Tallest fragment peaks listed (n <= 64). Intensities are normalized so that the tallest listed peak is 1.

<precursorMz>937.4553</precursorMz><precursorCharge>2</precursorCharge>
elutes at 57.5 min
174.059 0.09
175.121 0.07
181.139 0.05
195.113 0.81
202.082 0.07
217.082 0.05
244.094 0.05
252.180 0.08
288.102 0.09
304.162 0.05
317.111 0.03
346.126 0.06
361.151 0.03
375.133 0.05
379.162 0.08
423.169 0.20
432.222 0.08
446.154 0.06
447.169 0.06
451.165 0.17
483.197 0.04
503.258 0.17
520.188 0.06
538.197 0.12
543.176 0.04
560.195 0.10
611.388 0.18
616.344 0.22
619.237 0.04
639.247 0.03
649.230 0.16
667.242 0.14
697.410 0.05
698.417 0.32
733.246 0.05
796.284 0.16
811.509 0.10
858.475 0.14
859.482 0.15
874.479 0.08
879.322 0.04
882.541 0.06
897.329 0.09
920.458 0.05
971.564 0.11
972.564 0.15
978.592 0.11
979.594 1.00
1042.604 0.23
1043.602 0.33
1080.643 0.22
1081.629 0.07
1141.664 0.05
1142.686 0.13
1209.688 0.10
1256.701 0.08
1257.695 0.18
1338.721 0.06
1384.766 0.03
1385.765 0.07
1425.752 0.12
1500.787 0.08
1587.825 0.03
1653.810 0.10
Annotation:
- 174.059: b1+
- 175.121: y1+
- 288.102: b2+
- 304.162: y2+
- 375.133: b3+
- 432.222: y3+
- 503.258: y4+
- 616.344: y5+
- 733.246: b6+
- 858.475: y6+
- 859.482: y6+ isotope
- 971.564: y7+
- 1042.604: y8+
- 1141.664: y9+
- 1256.701: y10+
- 1384.766: y11+
Assignment: [+42.0106]-MNSDQDVALK[+114.0429]LAQER
Estimated probability: 0.99
Calculated mass: 1872.9000 Da
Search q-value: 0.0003
Source protein: USP6 N-terminal-like protein (USP6NL, Q92738)
Species: Homo sapiens
Observed mass: 1872.896 Da
Order not shown by the fragments: none

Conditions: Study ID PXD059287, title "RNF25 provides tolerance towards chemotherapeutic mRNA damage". The analysed material came from Homo sapiens. Experimental condition: strain: HAP1; material: cells; dose: 5 µM; time: 4 hours; extract: diGly (ubiquitin remnant) peptide enrichment. Protein digestion was performed with trypsin. The fragmentation method was HCD, and the measurements were made on Q Exactive Plus.